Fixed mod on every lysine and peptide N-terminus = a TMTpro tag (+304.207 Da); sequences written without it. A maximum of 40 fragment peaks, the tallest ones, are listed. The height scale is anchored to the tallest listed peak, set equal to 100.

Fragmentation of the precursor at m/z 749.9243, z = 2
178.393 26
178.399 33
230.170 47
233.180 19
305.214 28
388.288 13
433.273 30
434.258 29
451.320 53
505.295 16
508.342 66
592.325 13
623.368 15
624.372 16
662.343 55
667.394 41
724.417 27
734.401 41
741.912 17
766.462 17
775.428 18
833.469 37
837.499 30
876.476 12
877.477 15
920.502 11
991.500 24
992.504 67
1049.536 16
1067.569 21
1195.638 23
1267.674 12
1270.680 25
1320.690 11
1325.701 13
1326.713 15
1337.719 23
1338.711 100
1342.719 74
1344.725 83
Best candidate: QNDITDGK (very high, 99%)
Elemental formula: C51[13C]14H109N13[15N]4O22; Theoretical neutral mass: 1497.8284 Da; Explained intensity: 30%; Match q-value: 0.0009; Neutral mass: 1497.834 Da; Residues whose order the peaks leave open: N2-D3
Peaks accounted for:
y1 451.320
y2 508.342
y3 623.368
y4 724.417
y5 837.499
b1 433.273
b3 662.343
b4 775.428
b5 876.476
b6 991.500
y7-NH3 1049.536
tag ion 305.214

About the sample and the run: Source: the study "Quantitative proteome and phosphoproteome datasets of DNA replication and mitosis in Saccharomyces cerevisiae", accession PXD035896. Taxonomy: Saccharomyces cerevisiae. Recorded for this sample: strain: W303; material: cells; genotype: wild type; medium: YEPD (yeast extract, peptone, glucose); method: TMT isobaric labelling. Proteolytic enzyme: trypsin. Fragmentation by HCD.